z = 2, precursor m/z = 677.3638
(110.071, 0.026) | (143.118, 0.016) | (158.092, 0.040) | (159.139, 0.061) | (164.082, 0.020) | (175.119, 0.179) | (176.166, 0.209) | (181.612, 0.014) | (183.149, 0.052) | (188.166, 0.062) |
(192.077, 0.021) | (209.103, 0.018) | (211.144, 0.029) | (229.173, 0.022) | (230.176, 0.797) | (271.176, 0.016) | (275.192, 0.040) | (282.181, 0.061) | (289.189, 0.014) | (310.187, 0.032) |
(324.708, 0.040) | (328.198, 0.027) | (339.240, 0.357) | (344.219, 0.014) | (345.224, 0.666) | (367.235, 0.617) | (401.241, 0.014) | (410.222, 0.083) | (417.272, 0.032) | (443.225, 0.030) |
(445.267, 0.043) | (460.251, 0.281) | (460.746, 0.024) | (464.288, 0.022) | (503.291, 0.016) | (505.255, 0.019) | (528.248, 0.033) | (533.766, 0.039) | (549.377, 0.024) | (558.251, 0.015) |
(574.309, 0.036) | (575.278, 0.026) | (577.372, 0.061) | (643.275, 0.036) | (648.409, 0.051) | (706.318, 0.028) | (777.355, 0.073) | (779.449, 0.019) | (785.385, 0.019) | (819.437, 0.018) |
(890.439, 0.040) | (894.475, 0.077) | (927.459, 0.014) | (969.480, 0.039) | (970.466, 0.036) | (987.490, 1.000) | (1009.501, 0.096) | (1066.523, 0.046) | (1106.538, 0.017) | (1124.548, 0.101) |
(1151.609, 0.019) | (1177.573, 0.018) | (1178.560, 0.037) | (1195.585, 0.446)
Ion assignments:
110.071	immonium H
158.092	y1-NH3
175.119	y1
183.149	PI-CO internal
211.144	PI internal
271.176	y2-NH3
282.181	PIA internal
328.198	y3-NH3
339.240	a1
345.224	y3
367.235	b1
443.225	y4-NH3
460.251	y4
464.288	b2
505.255	b7^2
528.248	PIAMD internal
533.766	b8^2
549.377	a3
558.251	y5-NH3
575.278	y5
577.372	b3
643.275	PIAMDD internal
648.409	b4
706.318	y6
777.355	y7
779.449	b5
890.439	y8
894.475	b6
969.480	y9-H2O
970.466	y9-NH3
987.490	y9
1009.501	b7
1066.523	b8
Potential peptides:
  [TMT6plex]-HPIAMDDGLR (prob. 99%)
Modified residues: a TMT 6/10/11-plex tag on the N-terminus | Elemental formula: C55[13C]4H97N16[15N]O17S | Calculated monoisotopic mass: 1352.7074 Da | Bond coverage: 9 of 9 | From protein: Elongation factor Tu (tufA, P0A6N3) | Position in protein: 365-374 | Specificity: one end was not made by the enzyme | Order taken from the database: none

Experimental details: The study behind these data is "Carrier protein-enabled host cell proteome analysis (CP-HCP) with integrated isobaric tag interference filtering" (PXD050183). The sample was taken from Escherichia coli. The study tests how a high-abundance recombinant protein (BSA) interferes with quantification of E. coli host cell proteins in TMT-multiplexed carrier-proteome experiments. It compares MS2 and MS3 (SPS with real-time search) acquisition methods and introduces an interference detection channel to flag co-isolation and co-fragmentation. The sample: strain: DH5-alpha; material: cell lysate digest; medium: LB broth. The digest was prepared with trypsin. Mass spectrometer: Orbitrap Fusion. Fragmentation method: HCD.